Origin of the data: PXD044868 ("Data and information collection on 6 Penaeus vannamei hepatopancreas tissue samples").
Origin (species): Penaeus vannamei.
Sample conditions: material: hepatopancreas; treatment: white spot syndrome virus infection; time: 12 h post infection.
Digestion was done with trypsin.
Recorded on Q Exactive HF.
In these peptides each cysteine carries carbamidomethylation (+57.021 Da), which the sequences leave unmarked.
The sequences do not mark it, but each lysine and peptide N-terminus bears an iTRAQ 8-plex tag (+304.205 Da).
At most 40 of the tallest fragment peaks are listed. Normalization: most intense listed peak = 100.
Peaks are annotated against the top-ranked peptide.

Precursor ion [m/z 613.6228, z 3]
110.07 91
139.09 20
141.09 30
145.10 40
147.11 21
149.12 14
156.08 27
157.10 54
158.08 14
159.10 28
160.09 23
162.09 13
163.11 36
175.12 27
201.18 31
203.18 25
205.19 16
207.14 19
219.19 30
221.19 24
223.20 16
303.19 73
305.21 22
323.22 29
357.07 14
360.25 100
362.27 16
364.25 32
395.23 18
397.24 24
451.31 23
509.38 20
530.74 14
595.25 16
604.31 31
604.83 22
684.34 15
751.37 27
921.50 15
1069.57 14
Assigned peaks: 175.12 y1; 604.31 y6; 751.37 y7; 110.07 imm. H
ID: CHEGYHFAEGTAR (0.90)
PTMs: only the fixed ones
Molecular formula: C72[13C]7H115N24[15N]O24S
Precursor error: -0.4 ppm
Explained intensity: 16%
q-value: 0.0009
Protein match: Uncharacterized protein (C7M84_019121, A0A3R7NP48)
Residues: 524-536
Measured neutral mass: 1837.847 Da
Stretches of unproven order: C1-H6, A8-A12